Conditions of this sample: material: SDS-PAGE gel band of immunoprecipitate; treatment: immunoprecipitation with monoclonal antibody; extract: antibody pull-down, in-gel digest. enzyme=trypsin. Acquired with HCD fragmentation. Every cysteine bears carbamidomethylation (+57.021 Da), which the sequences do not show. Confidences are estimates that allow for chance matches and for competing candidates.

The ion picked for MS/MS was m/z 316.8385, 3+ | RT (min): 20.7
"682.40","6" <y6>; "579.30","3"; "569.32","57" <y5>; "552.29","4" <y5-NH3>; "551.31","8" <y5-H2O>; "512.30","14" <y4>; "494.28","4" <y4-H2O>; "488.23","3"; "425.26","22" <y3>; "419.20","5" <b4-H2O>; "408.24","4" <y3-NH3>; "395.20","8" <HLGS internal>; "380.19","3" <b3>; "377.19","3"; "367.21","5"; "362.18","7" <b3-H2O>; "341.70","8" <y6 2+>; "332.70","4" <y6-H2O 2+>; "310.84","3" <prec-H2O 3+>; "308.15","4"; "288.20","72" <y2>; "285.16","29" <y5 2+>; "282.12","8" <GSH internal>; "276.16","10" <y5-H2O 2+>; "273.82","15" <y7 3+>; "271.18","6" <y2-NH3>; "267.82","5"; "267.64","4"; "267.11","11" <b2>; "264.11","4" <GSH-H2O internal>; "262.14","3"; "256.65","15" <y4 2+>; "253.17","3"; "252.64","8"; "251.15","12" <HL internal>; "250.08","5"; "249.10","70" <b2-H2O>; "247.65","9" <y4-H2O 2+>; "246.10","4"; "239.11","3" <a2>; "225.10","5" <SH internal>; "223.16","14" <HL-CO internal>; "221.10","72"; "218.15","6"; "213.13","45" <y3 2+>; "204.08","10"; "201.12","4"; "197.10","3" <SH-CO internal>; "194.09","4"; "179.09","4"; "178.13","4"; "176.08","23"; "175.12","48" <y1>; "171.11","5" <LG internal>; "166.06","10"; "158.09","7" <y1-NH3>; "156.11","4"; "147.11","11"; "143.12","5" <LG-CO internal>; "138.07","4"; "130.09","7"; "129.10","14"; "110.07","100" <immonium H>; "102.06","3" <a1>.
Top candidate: EHLGSHIR
Posterior probability: 99%
Modifications: none
Formula: C40H65N15O12
Precursor error: -0.0 ppm
Protein: Pro-interleukin-16 (IL16, Q14005)
Organism: Homo sapiens
Precursor neutral mass: 947.494 Da
Residues whose order the peaks leave open: none